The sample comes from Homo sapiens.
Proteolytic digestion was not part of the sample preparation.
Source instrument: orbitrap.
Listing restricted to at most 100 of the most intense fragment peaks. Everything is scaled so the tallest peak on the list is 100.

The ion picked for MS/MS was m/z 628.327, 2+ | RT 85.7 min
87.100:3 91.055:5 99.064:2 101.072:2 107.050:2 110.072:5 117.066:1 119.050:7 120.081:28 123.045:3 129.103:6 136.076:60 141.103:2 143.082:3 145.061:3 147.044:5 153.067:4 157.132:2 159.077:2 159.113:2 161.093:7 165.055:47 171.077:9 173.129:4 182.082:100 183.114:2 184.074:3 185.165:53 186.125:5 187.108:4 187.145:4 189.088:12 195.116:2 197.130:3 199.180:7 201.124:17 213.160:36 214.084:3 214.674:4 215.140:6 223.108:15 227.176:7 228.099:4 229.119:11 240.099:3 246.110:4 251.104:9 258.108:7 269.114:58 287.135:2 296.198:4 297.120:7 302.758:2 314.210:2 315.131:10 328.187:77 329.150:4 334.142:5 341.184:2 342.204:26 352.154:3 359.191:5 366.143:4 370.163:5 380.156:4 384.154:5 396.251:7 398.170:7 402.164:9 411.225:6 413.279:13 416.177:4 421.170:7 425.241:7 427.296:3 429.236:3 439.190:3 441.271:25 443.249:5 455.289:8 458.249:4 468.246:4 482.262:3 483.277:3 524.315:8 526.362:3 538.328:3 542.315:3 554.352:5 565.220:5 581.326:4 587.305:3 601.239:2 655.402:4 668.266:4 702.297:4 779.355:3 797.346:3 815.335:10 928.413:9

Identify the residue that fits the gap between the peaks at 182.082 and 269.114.
Subtraction gives 87.032, which matches the residue mass of serine (S) (87.032).

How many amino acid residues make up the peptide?
Residue count: 12.

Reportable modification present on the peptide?
Negative.

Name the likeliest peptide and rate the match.
VLDILTGSSTSY
Estimated confidence: 99%

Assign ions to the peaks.
y1 182.082, b3 328.187, immonium Y 136.076, y2 269.114, a2 185.165, b2 213.160, int LDI 342.204, b4 441.271, int LD-CO 201.124, a4 413.279, int ST 189.088, int LD 229.119, y2-H2O 251.104, int ST-H2O 171.077, int LDIL 455.289, int IL 227.176, int ST-CO 161.093, int IL-CO 199.180, int LT 215.140, b5 554.352, int DILT 443.249, y3 370.163, int LTGS 359.191, int TGS 246.110, int LT-CO 187.145, b6 655.402, int TGS-H2O 228.099, y7 702.297, int LT-H2O 197.130, y3-H2O 352.154, a5 526.362, int GS 145.061, int TG 159.077, int GS-CO 117.066

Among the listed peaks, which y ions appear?
y1, y2, y3 and y7.

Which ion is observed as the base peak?
The ion y1 accounts for m/z 182.082: the last residue (Y), charge 1+.